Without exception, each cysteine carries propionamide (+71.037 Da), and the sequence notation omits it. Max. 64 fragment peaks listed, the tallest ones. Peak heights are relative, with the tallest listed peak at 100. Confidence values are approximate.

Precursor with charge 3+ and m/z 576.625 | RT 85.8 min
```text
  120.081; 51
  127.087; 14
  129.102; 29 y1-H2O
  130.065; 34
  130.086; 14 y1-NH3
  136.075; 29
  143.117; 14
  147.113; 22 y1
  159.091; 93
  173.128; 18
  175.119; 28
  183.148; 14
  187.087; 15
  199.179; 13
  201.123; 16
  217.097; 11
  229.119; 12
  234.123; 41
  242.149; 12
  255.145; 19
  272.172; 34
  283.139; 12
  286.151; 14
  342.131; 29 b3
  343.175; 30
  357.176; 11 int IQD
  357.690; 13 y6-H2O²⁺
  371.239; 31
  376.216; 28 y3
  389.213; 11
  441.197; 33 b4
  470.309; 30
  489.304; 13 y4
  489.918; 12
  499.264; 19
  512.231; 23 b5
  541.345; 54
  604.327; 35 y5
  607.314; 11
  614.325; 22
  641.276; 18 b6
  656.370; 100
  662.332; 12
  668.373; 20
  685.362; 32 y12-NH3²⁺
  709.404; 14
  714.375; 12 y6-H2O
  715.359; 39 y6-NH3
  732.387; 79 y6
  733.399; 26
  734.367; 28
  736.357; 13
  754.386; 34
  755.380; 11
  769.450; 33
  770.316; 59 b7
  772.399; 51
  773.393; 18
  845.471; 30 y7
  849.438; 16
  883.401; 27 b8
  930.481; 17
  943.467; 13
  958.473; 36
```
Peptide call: PEDVAEELIQDITQK (99%)
Mods: none
Chemical formula: C74H122N18O29
Protein's organism: Bos taurus
Measured neutral mass: 1726.853 Da
Termini: one end was not made by the enzyme

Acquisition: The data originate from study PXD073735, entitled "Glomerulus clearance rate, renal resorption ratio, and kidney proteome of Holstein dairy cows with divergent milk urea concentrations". The sample was obtained from Bos taurus. Conditions of this sample: strain: German Holstein; material: kidney cortex and medulla; medium: total mixed ration, 15% crude protein. Enzyme: trypsin. Instrument | Q Exactive HF.